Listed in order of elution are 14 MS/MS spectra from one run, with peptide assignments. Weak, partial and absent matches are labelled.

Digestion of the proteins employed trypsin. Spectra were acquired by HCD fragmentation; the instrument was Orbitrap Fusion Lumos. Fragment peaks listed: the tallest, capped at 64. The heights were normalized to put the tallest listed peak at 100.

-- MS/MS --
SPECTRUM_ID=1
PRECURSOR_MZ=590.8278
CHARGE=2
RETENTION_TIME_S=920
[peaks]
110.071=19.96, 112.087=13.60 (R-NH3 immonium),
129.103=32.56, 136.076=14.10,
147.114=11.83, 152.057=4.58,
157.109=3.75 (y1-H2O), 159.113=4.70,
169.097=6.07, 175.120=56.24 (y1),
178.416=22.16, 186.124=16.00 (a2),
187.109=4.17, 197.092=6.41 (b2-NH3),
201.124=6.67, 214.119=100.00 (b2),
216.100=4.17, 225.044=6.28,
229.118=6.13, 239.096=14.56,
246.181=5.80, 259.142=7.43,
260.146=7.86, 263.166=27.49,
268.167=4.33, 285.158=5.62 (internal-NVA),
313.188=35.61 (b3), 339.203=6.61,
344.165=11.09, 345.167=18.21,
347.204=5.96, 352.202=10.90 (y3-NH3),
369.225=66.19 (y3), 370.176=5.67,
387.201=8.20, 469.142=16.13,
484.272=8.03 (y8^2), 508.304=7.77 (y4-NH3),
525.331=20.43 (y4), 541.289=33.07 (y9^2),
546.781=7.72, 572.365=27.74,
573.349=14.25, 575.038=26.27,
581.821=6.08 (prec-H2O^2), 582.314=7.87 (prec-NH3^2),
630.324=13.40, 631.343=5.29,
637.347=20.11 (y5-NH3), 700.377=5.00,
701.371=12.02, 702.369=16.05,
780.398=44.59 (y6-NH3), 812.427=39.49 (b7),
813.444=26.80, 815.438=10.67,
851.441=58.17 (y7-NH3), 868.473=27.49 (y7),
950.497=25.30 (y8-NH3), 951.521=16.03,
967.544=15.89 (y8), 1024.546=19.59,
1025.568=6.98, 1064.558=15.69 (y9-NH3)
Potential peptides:
- VNVAE[+14.0157]ERPPR | leaning, 75%
- VNVAEE[+14.0157]RPPR | doubtful, 15%
The site of the modification is ambiguous.

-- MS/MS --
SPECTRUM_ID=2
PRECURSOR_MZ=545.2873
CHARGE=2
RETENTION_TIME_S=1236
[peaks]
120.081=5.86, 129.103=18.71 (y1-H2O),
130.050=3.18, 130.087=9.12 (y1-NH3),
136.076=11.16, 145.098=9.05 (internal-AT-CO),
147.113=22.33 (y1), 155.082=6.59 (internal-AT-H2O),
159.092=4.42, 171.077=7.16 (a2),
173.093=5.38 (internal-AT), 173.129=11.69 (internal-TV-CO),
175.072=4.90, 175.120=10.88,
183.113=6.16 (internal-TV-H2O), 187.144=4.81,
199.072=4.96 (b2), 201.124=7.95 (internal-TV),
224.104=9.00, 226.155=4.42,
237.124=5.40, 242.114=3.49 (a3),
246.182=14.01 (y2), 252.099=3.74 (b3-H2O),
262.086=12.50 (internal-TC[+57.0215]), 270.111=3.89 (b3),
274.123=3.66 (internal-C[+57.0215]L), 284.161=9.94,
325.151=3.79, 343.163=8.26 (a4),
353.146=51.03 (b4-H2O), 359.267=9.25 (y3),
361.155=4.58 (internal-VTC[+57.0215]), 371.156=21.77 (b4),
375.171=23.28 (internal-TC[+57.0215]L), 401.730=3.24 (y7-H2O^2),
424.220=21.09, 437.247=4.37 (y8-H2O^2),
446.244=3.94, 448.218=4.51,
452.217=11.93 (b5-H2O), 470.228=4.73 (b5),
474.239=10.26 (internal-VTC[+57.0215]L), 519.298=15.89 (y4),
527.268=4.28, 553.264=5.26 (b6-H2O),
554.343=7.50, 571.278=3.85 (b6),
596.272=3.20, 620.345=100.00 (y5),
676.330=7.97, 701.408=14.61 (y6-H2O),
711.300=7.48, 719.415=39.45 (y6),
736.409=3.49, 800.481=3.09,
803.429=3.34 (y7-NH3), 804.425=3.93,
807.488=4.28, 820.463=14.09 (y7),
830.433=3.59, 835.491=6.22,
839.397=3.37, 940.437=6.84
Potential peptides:
- ES[-18.0106]ATVTC[+57.0215]LVK | tentative, 45%
- E[-18.0106]SATVTC[+57.0215]LVK | tentative, 40%
The site of the modification is ambiguous.

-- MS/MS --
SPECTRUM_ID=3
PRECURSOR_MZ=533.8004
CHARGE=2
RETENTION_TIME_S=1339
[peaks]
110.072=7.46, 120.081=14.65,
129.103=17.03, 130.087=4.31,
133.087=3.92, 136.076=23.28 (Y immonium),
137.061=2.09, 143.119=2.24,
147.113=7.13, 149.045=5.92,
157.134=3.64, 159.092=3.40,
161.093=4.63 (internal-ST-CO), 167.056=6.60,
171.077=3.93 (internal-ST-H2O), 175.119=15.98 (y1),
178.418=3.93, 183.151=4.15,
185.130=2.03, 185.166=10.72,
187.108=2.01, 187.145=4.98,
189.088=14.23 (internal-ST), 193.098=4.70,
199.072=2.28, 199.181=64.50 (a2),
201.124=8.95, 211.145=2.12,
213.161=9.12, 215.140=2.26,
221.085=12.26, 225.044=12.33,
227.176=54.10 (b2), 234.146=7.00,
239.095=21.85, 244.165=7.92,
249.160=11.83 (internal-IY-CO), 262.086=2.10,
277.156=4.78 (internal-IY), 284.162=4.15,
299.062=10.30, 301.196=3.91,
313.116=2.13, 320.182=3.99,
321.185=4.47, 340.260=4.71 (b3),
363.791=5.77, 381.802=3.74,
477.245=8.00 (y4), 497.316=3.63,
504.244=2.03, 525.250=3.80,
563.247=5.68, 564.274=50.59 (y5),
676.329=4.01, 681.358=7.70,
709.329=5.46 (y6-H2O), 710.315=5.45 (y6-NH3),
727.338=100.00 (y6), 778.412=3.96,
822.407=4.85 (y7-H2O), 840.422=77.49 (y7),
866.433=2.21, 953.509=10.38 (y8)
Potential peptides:
- LLIYSTSNR | leaning, 75%

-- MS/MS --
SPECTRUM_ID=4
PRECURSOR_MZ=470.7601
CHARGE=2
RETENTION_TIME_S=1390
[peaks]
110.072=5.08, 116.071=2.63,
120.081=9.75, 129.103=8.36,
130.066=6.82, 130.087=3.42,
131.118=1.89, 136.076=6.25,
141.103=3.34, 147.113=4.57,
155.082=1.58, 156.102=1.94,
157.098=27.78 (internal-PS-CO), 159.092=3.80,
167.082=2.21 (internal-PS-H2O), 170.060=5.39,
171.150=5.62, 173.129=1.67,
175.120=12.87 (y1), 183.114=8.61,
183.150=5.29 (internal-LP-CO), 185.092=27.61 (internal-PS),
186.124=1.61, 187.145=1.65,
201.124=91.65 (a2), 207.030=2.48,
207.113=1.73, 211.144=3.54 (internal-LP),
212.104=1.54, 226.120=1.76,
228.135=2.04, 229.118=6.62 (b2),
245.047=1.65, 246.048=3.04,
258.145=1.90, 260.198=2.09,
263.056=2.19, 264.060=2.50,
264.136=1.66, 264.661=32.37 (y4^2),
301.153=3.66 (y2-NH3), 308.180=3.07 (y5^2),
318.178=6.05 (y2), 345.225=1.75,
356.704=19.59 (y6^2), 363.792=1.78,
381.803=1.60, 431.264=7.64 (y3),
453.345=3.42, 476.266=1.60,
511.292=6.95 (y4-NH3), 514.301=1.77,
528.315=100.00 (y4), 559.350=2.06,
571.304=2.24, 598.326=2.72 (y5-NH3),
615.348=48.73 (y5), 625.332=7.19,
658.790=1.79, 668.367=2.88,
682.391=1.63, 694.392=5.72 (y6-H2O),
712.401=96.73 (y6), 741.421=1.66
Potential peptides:
- DLPSPIE[+14.0157]R | fairly confident, 90%
Elemental formula: C41H69N11O14; Mass error: +3.3 ppm; Share of listed intensity explained: 78%

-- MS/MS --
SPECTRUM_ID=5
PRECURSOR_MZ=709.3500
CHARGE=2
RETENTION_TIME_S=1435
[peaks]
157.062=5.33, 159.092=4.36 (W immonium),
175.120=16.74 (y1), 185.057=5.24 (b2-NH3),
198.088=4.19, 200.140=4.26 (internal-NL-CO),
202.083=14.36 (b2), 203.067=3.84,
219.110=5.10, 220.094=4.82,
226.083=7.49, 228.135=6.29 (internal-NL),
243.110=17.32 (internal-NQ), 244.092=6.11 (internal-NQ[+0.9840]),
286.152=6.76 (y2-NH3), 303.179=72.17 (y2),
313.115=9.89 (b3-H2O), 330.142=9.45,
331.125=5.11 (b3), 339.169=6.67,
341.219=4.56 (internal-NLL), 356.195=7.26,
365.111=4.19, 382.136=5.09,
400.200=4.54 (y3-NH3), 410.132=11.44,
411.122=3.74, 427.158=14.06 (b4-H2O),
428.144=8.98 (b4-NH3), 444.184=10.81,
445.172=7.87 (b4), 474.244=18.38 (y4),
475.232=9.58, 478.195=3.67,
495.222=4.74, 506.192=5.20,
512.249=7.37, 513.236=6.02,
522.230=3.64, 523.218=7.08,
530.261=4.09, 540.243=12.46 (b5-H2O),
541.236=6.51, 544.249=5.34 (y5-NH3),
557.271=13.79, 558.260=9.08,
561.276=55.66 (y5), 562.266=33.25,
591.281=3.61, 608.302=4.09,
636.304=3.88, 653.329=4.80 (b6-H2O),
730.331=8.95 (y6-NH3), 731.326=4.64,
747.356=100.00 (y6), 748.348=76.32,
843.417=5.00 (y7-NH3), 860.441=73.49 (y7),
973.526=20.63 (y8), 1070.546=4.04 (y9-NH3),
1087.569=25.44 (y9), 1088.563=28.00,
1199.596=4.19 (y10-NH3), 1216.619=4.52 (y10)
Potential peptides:
- SNQ[+0.9840]NLLWSGNQR | tentative, 55%
- SNQN[+0.9840]LLWSGNQR | tentative, 40%
The site of the modification is ambiguous.

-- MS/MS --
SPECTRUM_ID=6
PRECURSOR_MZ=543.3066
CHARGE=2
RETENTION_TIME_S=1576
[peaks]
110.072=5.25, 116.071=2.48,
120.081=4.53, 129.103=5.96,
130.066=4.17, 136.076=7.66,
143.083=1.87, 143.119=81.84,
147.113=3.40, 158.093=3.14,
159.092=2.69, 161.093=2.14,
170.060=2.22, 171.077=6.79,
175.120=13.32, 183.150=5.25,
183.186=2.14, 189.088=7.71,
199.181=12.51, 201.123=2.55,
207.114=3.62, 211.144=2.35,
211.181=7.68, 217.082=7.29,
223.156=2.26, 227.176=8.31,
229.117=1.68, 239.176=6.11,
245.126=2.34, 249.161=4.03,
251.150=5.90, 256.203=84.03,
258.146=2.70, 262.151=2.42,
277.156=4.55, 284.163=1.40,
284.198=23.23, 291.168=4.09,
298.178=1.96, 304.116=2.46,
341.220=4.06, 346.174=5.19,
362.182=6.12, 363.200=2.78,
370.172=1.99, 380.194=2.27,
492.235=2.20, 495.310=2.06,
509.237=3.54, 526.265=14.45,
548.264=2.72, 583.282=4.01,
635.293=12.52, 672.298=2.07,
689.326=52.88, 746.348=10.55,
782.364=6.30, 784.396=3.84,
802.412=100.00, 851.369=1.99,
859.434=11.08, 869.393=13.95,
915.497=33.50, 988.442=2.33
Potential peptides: not identified

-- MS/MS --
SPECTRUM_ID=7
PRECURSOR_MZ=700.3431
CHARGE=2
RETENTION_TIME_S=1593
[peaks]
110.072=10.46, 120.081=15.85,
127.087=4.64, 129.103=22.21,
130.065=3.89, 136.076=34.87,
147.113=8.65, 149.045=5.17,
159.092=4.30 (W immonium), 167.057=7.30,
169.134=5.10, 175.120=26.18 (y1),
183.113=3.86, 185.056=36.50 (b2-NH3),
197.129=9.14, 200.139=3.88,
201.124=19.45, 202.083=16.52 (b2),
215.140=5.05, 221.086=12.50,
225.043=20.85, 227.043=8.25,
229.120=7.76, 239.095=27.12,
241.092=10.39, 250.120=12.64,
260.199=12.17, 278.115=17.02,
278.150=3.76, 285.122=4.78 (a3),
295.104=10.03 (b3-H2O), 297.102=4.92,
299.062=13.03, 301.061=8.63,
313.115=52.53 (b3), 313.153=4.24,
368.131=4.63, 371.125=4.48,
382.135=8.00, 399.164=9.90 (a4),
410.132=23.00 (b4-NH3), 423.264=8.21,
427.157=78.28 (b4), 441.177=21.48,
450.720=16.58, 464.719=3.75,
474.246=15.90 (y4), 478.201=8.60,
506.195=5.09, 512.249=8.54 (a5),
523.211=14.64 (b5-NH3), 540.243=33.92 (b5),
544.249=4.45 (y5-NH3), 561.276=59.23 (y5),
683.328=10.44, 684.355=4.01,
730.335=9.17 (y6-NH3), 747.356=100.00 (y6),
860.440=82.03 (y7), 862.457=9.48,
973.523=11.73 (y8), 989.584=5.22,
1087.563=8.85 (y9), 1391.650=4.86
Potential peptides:
- SNQ[-17.0265]NLLWSGNQR | tentative, 50%
- SN[-17.0265]QNLLWSGNQR | doubtful, 20%
The site of the modification is ambiguous.

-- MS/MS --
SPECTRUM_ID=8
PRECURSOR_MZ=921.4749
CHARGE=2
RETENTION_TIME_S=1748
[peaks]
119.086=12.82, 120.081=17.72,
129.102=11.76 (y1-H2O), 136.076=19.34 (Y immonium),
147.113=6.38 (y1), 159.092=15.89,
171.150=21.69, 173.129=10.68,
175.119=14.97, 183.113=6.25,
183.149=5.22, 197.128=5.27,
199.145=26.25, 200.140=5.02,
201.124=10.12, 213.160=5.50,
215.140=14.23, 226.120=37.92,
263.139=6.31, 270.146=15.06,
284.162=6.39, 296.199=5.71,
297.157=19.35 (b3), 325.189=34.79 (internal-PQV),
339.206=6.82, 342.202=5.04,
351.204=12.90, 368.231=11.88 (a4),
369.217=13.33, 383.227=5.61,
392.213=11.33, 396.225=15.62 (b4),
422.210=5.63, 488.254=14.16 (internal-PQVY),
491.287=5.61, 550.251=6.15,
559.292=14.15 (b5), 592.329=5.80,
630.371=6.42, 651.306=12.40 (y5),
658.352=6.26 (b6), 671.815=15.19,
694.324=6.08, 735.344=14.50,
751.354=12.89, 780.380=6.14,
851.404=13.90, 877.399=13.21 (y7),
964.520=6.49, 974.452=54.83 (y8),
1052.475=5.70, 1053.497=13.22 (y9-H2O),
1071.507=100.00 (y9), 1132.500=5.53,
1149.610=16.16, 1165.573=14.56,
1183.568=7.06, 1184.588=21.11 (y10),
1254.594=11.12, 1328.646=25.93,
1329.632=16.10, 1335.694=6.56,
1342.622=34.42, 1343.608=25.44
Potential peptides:
- APQVYVLPPPEE[+14.0157]EMTK | tentative, 40%
- APQVYVLPPPEEE[+14.0157]MTK | tentative, 40%
The site of the modification is ambiguous.

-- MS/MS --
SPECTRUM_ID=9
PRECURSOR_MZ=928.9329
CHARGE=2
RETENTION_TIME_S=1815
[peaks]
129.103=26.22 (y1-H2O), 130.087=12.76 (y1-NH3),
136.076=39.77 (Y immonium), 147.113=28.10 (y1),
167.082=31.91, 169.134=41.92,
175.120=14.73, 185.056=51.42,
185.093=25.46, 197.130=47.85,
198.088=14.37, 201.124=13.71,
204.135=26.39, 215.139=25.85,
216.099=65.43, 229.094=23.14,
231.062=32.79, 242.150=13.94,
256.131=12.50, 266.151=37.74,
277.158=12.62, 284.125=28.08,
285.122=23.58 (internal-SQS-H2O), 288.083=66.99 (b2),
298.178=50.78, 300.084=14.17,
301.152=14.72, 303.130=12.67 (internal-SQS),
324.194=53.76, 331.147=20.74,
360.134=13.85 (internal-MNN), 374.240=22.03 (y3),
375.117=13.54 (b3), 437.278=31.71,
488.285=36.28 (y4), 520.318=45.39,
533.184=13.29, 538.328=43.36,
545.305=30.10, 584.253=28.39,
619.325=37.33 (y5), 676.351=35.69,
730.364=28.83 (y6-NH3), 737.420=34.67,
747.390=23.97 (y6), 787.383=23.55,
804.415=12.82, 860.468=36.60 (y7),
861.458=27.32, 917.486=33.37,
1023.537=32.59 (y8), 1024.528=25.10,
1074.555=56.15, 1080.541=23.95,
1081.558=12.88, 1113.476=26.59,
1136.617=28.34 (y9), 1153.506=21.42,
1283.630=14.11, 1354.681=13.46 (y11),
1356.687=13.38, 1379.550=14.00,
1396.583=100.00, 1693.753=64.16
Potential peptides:
- DD[+57.0215]SQSMLYLQMNNLK | doubtful, 30%
- D[+57.0215]DSQSMLYLQMNNLK | doubtful, 25%
- [+57.0215]-DDSQSMLYLQMNNLK | doubtful, 10%
- DDSQSM[+57.0215]LYLQMNNLK | doubtful, 10%
The site of the modification is ambiguous.

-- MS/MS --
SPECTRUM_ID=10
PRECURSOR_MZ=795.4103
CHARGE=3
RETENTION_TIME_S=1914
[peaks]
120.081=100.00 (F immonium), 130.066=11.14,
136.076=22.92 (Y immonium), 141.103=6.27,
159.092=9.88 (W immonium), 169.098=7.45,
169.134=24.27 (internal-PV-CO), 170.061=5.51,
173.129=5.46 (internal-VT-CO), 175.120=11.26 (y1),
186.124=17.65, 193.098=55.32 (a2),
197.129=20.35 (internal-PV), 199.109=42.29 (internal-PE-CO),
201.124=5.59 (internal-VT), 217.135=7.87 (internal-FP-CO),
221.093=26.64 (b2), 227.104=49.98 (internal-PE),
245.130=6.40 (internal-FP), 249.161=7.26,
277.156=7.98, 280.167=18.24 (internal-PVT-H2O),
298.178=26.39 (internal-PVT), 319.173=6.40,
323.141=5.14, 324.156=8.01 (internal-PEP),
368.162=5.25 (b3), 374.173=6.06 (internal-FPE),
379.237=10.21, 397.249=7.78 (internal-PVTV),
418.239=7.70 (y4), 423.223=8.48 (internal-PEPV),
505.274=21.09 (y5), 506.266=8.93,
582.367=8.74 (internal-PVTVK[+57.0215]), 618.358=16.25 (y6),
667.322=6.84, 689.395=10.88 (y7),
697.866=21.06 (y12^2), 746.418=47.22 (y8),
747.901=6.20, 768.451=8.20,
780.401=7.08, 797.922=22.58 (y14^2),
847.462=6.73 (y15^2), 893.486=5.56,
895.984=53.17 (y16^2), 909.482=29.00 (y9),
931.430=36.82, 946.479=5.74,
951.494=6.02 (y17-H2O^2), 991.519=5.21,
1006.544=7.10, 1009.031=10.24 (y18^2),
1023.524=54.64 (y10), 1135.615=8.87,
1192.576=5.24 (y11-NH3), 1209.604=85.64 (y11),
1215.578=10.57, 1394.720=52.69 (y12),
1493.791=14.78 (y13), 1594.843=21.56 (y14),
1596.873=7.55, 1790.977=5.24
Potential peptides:
- GYFPEPVTVK[+57.0215]WNYGALSSGVR | fairly confident, 90%
Elemental formula: C111H162N28O31; Mass error: +5.4 ppm; Share of listed intensity explained: 82%

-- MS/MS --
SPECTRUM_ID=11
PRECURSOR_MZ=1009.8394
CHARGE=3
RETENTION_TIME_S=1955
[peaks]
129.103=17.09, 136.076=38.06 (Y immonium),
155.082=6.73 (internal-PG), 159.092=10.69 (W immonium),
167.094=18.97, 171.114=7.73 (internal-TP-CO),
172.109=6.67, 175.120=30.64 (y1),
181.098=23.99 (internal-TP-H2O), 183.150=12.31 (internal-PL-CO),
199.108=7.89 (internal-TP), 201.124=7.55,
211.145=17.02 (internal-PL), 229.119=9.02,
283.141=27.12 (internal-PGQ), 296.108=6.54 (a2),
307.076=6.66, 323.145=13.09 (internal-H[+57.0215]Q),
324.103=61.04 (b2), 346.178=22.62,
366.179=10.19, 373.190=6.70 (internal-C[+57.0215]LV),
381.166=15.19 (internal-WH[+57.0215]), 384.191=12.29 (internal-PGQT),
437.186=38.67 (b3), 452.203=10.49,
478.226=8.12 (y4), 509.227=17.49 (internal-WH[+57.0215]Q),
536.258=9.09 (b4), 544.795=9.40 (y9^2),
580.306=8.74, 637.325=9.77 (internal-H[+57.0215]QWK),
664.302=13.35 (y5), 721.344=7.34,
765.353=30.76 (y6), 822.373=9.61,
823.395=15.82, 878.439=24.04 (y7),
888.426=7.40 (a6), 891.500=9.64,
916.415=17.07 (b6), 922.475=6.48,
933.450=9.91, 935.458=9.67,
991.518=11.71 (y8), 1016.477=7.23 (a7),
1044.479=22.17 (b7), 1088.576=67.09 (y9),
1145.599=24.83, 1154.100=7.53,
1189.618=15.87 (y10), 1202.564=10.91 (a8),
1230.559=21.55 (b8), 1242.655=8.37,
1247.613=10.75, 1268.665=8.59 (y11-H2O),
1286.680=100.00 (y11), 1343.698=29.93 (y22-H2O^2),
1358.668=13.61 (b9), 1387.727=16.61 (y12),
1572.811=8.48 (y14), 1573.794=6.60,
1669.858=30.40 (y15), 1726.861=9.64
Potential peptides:
- YC[+57.0215]LVWH[+57.0215]QWKPGQTPTPLITWTSDR | leaning, 75%

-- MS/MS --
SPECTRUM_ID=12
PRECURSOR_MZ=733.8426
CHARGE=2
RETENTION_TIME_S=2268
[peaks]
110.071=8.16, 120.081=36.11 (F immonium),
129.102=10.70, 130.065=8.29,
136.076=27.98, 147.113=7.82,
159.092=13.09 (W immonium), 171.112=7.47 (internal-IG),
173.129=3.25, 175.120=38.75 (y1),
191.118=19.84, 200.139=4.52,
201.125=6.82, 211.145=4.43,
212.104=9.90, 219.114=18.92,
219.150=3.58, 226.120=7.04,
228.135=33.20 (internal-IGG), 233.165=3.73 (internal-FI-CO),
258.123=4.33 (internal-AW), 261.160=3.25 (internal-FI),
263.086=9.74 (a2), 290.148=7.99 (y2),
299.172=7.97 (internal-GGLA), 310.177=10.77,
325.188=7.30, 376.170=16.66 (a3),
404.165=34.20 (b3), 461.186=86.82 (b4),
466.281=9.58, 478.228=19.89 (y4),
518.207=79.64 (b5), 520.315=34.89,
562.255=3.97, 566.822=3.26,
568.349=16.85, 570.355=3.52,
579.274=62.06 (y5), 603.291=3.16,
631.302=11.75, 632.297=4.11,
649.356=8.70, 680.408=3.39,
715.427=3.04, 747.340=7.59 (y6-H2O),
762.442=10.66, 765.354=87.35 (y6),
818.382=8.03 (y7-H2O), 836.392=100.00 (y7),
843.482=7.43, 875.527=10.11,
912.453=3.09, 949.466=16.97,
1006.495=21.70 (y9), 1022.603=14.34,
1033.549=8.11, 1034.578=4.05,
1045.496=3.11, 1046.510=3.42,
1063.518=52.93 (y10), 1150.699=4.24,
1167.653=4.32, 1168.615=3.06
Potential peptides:
- C[+39.9949]FIGGLAWTTSDR | leaning, 70%

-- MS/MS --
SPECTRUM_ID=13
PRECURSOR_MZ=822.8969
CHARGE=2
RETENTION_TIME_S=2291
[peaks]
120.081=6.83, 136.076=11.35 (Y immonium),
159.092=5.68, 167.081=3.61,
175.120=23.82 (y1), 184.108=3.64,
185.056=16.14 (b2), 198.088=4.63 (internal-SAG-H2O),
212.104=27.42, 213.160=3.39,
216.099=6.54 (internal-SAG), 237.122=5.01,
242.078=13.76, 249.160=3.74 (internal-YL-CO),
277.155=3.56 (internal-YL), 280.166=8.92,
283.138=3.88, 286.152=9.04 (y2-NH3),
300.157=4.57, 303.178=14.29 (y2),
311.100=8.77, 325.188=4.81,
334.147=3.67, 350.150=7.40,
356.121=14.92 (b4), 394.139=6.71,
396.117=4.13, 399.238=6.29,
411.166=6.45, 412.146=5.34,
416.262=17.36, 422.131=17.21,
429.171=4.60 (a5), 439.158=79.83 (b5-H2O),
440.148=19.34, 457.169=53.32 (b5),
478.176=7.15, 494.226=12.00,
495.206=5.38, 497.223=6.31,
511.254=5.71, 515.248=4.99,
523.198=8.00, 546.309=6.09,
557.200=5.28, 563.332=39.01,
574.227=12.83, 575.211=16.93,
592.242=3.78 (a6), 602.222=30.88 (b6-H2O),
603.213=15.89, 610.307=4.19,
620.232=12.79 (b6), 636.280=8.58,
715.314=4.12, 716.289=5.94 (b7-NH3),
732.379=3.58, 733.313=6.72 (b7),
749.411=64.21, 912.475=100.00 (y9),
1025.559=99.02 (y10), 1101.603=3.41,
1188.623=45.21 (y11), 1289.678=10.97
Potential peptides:
- DS[-18.0106]NGTYLSAGHSIGQR | doubtful, 20%
- D[-18.0106]SNGTYLSAGHSIGQR | doubtful, 20%
The site of the modification is ambiguous.

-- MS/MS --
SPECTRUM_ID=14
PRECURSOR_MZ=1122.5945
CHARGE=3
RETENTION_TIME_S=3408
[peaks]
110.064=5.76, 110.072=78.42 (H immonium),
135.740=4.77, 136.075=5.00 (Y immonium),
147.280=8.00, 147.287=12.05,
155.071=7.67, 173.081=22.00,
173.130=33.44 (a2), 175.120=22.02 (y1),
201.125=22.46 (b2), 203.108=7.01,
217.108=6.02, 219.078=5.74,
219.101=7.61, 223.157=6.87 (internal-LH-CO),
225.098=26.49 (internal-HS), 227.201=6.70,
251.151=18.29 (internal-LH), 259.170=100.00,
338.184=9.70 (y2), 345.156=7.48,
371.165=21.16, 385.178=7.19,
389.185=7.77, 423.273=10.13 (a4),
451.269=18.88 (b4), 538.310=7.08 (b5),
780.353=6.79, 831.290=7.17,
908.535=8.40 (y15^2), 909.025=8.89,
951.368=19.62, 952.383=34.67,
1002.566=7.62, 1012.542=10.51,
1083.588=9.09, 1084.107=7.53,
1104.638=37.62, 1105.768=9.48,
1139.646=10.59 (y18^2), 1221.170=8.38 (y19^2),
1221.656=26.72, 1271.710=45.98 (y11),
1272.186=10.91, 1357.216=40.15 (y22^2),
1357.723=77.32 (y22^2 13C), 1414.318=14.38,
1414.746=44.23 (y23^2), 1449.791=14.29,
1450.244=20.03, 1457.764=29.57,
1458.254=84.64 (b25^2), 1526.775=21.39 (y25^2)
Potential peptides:
- SLLHSN[+0.9840]GNTYLYWFLQRPGQSPQLLIYR | tentative, 50%
- SLLHSNGNTYLYWFLQ[+0.9840]RPGQSPQLLIYR | doubtful, 30%
The site of the modification is ambiguous.